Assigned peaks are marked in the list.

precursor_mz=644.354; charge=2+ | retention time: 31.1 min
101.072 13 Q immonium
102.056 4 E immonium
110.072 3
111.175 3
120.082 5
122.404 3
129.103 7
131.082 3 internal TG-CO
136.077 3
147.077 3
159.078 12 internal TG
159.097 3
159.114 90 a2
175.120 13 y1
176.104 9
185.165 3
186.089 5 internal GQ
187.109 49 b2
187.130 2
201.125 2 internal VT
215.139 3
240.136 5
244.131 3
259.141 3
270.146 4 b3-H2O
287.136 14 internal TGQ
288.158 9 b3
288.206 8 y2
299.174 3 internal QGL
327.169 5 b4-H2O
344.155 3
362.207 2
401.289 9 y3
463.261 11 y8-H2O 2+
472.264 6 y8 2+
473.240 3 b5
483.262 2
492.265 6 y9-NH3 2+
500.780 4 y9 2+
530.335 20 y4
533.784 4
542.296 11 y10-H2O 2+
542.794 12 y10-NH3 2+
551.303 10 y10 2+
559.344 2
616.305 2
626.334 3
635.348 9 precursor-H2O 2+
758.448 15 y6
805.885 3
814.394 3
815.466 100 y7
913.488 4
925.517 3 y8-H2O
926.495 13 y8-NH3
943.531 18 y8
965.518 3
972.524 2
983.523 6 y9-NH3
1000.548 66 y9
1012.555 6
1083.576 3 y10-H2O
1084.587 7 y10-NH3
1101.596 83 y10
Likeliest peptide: SVTGQGLDELLR, confident, 99%
Mods: none | Formula: C54H94N16O20 | Monoisotopic mass: 1286.6830 Da | Bonds covered: 9 of 11 | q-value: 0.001 | Order not fixed by the main ion series: S1-V2, L7-D8

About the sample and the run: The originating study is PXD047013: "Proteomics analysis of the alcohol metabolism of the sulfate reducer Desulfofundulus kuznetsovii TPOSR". Species sampled: Desulfofundulus sp. TPOSR. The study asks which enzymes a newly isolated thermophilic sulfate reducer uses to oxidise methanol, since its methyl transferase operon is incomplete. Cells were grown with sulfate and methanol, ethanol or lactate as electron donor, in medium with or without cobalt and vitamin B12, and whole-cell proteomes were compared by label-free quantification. Recorded for this sample: strain: TPOSR (DSM 110707); genome: GCF_011393055.1; material: cells; treatment: methanol (20 mM) as electron donor; time: mid-exponential phase. Digestion: trypsin. Mass spectrometer Orbitrap Exploris 480, fragmentation HCD.